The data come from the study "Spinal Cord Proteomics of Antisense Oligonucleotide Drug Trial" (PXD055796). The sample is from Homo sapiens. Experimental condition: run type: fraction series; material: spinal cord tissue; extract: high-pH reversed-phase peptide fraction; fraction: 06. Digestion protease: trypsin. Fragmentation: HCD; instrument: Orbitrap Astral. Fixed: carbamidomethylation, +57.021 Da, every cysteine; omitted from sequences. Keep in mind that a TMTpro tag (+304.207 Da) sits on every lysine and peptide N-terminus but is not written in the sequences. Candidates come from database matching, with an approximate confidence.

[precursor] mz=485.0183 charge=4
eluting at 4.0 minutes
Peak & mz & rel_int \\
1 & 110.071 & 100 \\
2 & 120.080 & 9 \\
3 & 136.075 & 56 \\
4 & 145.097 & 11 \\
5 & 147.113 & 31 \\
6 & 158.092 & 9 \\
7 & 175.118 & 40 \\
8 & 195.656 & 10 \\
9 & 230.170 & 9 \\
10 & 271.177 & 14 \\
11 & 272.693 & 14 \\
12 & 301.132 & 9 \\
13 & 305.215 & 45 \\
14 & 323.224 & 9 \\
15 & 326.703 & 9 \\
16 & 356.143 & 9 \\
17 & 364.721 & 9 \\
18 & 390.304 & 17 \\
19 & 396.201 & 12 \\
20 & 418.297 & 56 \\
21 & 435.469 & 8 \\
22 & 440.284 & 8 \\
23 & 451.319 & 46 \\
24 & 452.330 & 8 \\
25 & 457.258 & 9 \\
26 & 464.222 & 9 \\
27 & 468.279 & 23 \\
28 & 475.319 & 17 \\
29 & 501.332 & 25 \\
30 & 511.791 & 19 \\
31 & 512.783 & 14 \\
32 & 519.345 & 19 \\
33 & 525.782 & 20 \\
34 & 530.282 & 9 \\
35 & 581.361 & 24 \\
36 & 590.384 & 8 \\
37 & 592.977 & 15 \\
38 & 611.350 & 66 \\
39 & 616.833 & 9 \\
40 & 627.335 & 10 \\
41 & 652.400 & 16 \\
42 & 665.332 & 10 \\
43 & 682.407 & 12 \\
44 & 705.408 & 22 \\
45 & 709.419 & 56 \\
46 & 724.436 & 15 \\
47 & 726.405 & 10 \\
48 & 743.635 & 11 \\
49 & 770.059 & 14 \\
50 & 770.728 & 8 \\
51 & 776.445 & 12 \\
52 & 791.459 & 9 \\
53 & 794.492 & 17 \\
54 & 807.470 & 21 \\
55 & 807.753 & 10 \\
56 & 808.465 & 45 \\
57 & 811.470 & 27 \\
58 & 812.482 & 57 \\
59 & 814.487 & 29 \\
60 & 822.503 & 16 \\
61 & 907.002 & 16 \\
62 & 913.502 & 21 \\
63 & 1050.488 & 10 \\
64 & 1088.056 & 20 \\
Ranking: {"LTADAHHYLCK": "almost certain, 99%"}
Modified residues: only the fixed ones | Chemical formula: C74[13C]14H139N19[15N]4O23S | Precursor error: -2.3 ppm | Share of listed intensity explained: 43% | Bonds covered: 10 of 10 | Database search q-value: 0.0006 | Protein match: Tyrosine-protein kinase JAK2 (JAK2, O60674) | Protein positions: 375-385 | Protein's organism: Homo sapiens | Precursor neutral mass: 1936.044 Da
Fragment annotation:
| m/z | ion |
|---|---|
| 110.071 | immonium H |
| 136.075 | immonium Y |
| 305.215 | intact tag |
| 390.304 | a1 |
| 418.297 | b1 |
| 451.319 | y1 |
| 457.258 | b6++ |
| 501.332 | b2-H2O |
| 512.783 | y5++ |
| 519.345 | b2 |
| 525.782 | b7++ |
| 590.384 | b3 |
| 611.350 | y2 |
| 616.833 | y7++ |
| 665.332 | y8-H2O++ |
| 705.408 | b4 |
| 724.436 | y3 |
| 776.445 | b5 |
| 913.502 | b6 |